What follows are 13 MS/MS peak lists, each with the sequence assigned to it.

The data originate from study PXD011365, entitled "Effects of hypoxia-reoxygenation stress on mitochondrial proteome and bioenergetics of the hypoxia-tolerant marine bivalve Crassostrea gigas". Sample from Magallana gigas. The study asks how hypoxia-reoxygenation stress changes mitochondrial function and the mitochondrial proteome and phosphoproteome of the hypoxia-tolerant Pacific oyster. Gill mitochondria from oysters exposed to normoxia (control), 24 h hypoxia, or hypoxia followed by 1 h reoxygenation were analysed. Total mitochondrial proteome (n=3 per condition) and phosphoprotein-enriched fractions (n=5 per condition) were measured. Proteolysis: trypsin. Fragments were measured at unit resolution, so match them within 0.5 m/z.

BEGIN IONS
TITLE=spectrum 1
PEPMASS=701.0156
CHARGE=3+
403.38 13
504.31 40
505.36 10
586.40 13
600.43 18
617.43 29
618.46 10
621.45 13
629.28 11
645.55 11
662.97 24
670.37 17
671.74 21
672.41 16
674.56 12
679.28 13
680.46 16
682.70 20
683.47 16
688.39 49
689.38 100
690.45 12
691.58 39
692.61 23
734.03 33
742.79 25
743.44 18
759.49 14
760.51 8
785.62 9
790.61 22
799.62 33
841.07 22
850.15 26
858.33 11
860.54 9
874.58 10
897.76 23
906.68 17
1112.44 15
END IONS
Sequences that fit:
1. AADLFHQNGTADTAALTLDR (90%)
Fragment annotation:
ion	m/z
y3	403.38
y4	504.31
y4 iso1	505.36
y5	617.43
y5 iso1	618.46
b12 2+	621.45
b13-H2O 2+	662.97
y6	688.39
b15-H2O 2+	734.03
b15 2+	742.79
y7	759.49
y7 iso1	760.51
b16-H2O 2+	790.61
b16 2+	799.62
b17-H2O 2+	841.07
b17 2+	850.15
y8	860.54
b18 2+	906.68

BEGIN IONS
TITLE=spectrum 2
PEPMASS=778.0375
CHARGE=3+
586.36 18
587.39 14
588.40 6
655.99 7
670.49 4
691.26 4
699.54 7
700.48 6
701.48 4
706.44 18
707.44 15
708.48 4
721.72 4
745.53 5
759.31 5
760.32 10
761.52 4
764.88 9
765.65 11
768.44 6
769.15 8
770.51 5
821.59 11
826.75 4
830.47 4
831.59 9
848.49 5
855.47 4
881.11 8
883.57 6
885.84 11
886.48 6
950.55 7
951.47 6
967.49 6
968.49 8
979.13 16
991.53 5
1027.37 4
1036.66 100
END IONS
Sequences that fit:
1. FIDGEELSDEISHDEVLSAAR (90%)
Fragment annotation:
ion	m/z
b6	691.26
y7	745.53
y14 2+	764.88
y15 2+	821.59
y16 2+	885.84
y17 2+	950.55
y18 2+	979.13
y19 2+	1036.66

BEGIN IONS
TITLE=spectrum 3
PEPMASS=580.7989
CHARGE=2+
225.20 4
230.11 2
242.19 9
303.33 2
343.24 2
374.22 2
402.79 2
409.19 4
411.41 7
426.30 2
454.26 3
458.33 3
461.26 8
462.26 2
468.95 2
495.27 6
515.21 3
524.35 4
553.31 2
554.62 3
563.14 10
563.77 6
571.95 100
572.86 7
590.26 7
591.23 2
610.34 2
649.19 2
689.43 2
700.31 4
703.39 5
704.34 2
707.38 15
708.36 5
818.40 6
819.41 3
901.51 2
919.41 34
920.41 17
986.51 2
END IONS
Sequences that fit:
1. LQTDLESAQR (99%)
Fragment annotation:
ion	m/z
b2-NH3	225.20
b2	242.19
y2	303.33
b3	343.24
y3	374.22
b4	458.33
y4	461.26
y4 iso1	462.26
y9-H2O 2+	515.21
y9 2+	524.35
b5-H2O	553.31
prec-H2O 2+	571.95
y5	590.26
y5 iso1	591.23
b6	700.31
y6	703.39
y6 iso1	704.34
y7	818.40
y7 iso1	819.41
y8	919.41
y8 iso1	920.41
b9	986.51

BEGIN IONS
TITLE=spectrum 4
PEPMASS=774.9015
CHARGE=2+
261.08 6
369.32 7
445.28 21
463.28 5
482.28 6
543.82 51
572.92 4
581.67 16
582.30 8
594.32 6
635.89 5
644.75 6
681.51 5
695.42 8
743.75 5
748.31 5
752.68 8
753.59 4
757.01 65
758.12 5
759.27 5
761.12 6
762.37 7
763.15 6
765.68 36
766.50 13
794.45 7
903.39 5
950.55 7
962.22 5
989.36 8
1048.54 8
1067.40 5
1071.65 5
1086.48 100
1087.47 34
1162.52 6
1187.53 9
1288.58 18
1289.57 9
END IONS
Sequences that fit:
1. FITTPPIDLDASMK (90%)
Fragment annotation:
ion	m/z
b4-H2O	445.28
b4	463.28
y10 2+	543.82
y11 2+	594.32
y12-H2O 2+	635.89
y12 2+	644.75
y7-NH3	762.37
prec-H2O 2+	765.68
y9	989.36
y10	1086.48
y10 iso1	1087.47
y11	1187.53
y12	1288.58
y12 iso1	1289.57

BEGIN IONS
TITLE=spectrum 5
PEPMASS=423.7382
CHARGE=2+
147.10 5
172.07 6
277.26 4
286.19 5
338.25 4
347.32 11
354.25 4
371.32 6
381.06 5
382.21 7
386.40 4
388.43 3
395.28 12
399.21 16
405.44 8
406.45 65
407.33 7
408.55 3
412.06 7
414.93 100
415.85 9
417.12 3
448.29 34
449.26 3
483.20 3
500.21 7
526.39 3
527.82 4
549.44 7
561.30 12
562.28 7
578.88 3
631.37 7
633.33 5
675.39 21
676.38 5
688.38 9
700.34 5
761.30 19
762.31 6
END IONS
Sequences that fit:
1. GNNLTSLK (99%)
Fragment annotation:
ion	m/z
y1	147.10
b2	172.07
b3	286.19
y6 2+	338.25
y3	347.32
b4-NH3	382.21
y7 2+	395.28
b4	399.21
prec-H2O 2+	414.93
y4	448.29
y4 iso1	449.26
b5-NH3	483.20
b5	500.21
y5	561.30
y6	675.39
y6 iso1	676.38
b7	700.34

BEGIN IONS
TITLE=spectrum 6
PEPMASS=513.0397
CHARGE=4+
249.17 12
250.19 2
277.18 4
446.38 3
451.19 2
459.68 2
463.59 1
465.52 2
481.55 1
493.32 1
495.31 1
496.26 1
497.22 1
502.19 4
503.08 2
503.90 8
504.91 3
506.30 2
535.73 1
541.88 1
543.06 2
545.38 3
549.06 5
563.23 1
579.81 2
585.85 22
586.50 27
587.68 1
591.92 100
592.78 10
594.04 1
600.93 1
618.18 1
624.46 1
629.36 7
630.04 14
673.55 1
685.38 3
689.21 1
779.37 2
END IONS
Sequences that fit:
1. YIQENDKKPFIQVTVVK (99%)
Fragment annotation:
ion	m/z
a2	249.17
b2	277.18
y5	545.38
y14 3+	549.06
y15-H2O 3+	585.85
y15 3+	591.92

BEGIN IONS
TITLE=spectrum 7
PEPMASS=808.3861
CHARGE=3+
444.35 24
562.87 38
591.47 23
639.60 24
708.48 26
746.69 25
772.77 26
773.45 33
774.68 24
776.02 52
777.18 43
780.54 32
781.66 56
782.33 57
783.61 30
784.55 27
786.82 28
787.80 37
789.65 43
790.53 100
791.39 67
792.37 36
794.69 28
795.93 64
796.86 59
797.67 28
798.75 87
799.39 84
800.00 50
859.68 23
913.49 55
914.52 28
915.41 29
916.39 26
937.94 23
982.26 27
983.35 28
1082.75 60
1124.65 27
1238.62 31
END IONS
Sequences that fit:
1. QMEEEKPAELGGPNPLYEYTK (90%)
Fragment annotation:
ion	m/z
y9 2+	562.87
y10 2+	591.47
y7	913.49
y7 iso1	914.52
a8	915.41
y19 2+	1082.75
y9	1124.65
y11	1238.62

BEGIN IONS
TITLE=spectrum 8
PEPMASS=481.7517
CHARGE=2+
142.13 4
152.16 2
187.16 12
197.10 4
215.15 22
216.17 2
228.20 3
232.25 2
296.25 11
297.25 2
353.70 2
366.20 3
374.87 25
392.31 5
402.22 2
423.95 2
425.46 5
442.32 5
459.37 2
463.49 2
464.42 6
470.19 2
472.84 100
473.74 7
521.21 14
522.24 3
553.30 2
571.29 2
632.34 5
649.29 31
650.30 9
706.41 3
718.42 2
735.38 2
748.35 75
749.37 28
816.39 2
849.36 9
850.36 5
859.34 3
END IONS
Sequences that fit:
1. LTVQEGGMK (99%)
Fragment annotation:
ion	m/z
a2	187.16
b2-H2O	197.10
b2	215.15
b3-H2O	296.25
y7 2+	374.87
y4	392.31
b4	442.32
prec-H2O 2+	472.84
y5	521.21
y5 iso1	522.24
b5-H2O	553.30
b5	571.29
y6-NH3	632.34
y6	649.29
y6 iso1	650.30
y7	748.35
y7 iso1	749.37
b8	816.39
y8	849.36
y8 iso1	850.36

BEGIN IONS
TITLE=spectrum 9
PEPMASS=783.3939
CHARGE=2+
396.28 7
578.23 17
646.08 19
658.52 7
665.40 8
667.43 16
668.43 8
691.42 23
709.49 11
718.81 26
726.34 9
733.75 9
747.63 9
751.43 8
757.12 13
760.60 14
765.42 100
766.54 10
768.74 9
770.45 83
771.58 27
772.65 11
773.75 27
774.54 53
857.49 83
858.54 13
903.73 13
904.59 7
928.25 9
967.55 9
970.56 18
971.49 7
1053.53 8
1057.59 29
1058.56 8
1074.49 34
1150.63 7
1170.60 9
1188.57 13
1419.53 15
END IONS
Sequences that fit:
1. TMYLSLSPWASGPR (99%)
Fragment annotation:
ion	m/z
b3	396.28
b5-H2O	578.23
y12-H2O 2+	658.52
y12 2+	667.43
b6-H2O	691.42
b6	709.49
y7	770.45
y7 iso1	771.58
prec-H2O 2+	774.54
y8	857.49
y8 iso1	858.54
y9	970.56
y9 iso1	971.49
y10	1057.59
y10 iso1	1058.56
b10	1150.63
y11	1170.60

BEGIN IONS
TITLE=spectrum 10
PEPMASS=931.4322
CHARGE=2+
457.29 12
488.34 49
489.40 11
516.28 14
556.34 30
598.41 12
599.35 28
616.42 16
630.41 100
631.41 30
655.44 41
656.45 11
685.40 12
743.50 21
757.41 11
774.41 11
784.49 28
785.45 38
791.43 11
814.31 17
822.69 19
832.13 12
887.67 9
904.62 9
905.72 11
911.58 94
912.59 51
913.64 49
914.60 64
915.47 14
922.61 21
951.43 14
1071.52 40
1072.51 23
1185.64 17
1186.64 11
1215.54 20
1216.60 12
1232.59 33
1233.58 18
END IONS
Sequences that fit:
1. AFQDNTNC[Carbamidomethyl]PAINQNVR (99%)
Fragment annotation:
ion	m/z
y4	516.28
y5	630.41
y5 iso1	631.41
y6	743.50
b7-NH3	774.41
b7	791.43
y14 2+	822.69
y8	911.58
y8 iso1	912.59
prec-H2O 2+	922.61
b8	951.43
y9	1071.52
y9 iso1	1072.51
y10	1185.64
y10 iso1	1186.64
b11-NH3	1215.54
b11-NH3 iso1	1216.60
b11	1232.59
b11 iso1	1233.58

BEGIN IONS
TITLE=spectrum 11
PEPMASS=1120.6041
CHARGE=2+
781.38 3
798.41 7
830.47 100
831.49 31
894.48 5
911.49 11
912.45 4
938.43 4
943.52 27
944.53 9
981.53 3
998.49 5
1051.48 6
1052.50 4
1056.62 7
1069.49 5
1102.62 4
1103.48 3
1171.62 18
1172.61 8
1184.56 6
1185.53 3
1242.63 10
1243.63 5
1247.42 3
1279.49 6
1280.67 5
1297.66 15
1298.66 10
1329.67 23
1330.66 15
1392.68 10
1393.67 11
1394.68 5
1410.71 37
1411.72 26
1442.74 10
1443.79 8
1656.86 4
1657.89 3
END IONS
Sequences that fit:
1. NQVEIDVISADLLPSDVTALK (90%)
Fragment annotation:
ion	m/z
b7-NH3	781.38
b7	798.41
y8	830.47
y8 iso1	831.49
b8-NH3	894.48
b8	911.49
b8 iso1	912.45
y9	943.52
y9 iso1	944.53
b9-NH3	981.53
b9	998.49
b10-H2O	1051.48
y10	1056.62
b10	1069.49
y11	1171.62
y11 iso1	1172.61
b11	1184.56
b11 iso1	1185.53
y12	1242.63
y12 iso1	1243.63
b12-H2O	1279.49
b12	1297.66
b12 iso1	1298.66
y13	1329.67
y13 iso1	1330.66
b13-H2O	1392.68
b13-NH3	1393.67
b13-NH3 iso1	1394.68
b13	1410.71
b13 iso1	1411.72
y14	1442.74
y14 iso1	1443.79
y16	1656.86
y16 iso1	1657.89

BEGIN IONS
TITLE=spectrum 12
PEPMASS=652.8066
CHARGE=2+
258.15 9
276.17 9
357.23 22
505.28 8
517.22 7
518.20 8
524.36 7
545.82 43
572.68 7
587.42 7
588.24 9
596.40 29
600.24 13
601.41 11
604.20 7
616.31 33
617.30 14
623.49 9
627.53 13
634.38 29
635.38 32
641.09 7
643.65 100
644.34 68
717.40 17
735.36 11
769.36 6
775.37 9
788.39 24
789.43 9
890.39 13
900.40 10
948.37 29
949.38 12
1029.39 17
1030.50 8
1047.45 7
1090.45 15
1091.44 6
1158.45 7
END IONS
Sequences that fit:
1. C[Carbamidomethyl]PVC[Carbamidomethyl]ATPVSSAR (99%)
Fragment annotation:
ion	m/z
b2	258.15
b3	357.23
b4	517.22
y10 2+	524.36
y11 2+	572.68
b5	588.24
y6	616.31
y6 iso1	617.30
prec-H2O 2+	643.65
y7	717.40
b7-NH3	769.36
y8	788.39
y8 iso1	789.43
y9	948.37
y9 iso1	949.38
y10	1047.45

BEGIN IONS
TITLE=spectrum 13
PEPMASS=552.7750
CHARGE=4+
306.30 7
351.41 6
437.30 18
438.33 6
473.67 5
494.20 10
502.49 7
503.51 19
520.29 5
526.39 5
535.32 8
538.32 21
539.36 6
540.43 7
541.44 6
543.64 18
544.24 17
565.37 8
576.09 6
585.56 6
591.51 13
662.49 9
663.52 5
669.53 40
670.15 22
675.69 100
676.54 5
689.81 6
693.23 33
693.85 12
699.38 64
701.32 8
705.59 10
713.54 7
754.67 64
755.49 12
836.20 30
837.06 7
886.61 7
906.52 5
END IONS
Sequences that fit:
1. IAGASEKDIVHSGLEYTMMR (90%)
Fragment annotation:
ion	m/z
y2	306.30
y5 2+	351.41
y3	437.30
y3 iso1	438.33
b15 3+	503.51
y4-H2O	520.29
y4	538.32
y4 iso1	539.36
y9 2+	544.24
b17 3+	591.51
y11 2+	662.49
y18 3+	675.69
y19 3+	699.38
y5	701.32
b15 2+	754.67
b16 2+	836.20
b17 2+	886.61